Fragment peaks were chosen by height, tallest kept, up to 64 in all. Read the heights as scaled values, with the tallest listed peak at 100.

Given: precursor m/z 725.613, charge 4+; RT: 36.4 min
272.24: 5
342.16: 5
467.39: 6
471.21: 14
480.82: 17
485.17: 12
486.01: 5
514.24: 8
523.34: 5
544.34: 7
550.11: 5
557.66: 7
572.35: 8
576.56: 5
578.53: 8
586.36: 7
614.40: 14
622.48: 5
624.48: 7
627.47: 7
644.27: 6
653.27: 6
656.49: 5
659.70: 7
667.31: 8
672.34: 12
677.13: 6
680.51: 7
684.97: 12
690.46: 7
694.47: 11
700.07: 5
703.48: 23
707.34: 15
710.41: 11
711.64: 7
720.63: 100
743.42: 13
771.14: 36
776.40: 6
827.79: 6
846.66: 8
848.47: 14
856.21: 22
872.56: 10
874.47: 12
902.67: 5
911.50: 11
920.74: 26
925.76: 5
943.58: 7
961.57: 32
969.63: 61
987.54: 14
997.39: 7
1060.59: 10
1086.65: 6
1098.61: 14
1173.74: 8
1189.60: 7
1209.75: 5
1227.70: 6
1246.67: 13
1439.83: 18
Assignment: GKDGDLDFLVEGLTPDEEPGGVDLQKR (prob. 99%)
Modified residues: none
Formula: C125H199N33O46
Theoretical neutral mass: 2898.4247 Da
Intensity explained: 59%
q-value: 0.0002
Measured neutral mass: 2898.423 Da
Order taken from the database: G1-L6, D7-F8, P15-D16, G20-D23, L24-R27
Fragment matches:
272.24: 5 <unknown>
342.16: 5 <unknown>
467.39: 6 <unknown>
471.21: 14 <unknown>
480.82: 17 <y13^3+>
485.17: 12 <unknown>
486.01: 5 <unknown>
514.24: 8 <unknown>
523.34: 5 <unknown>
544.34: 7 <y4>
550.11: 5 <y10^2+>
557.66: 7 <unknown>
572.35: 8 <unknown>
576.56: 5 <unknown>
578.53: 8 <unknown>
586.36: 7 <b6>
614.40: 14 <y11^2+ or y17^3+>
622.48: 5 <unknown>
624.48: 7 <unknown>
627.47: 7 <unknown>
644.27: 6 <unknown>
653.27: 6 <unknown>
656.49: 5 <unknown>
659.70: 7 <unknown>
667.31: 8 <unknown>
672.34: 12 <unknown>
677.13: 6 <unknown>
680.51: 7 <b13^2+>
684.97: 12 <y19^3+>
690.46: 7 <unknown>
694.47: 11 <unknown>
700.07: 5 <unknown>
703.48: 23 <unknown>
707.34: 15 <unknown>
710.41: 11 <unknown>
711.64: 7 <unknown>
720.63: 100 <y13^2+>
743.42: 13 <unknown>
771.14: 36 <y14^2+>
776.40: 6 <unknown>
827.79: 6 <unknown>
846.66: 8 <unknown>
848.47: 14 <b8>
856.21: 22 <y16^2+>
872.56: 10 <y8>
874.47: 12 <unknown>
902.67: 5 <unknown>
911.50: 11 <y17-H2O^2+>
920.74: 26 <y17^2+>
925.76: 5 <unknown>
943.58: 7 <b9-H2O>
961.57: 32 <b9>
969.63: 61 <y9>
987.54: 14 <unknown>
997.39: 7 <unknown>
1060.59: 10 <b10>
1086.65: 6 <unknown>
1098.61: 14 <y10>
1173.74: 8 <unknown>
1189.60: 7 <b11>
1209.75: 5 <y11-H2O>
1227.70: 6 <y11>
1246.67: 13 <b12>
1439.83: 18 <y13>

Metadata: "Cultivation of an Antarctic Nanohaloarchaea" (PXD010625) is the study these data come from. Conditions of this sample: run type: fraction series; organism: Candidatus Nanohaloarchaeum antarcticus with Halorubrum lacusprofundi (enrichment co-culture); material: cells (whole cell protein extract); extract: SDS-PAGE gel slice, in-gel trypsin digest; fraction: gel slice 95-175 kDa. Digested with trypsin. Source instrument: Orbitrap Fusion Lumos. The fragment scans are low resolution (about ±0.5 m/z).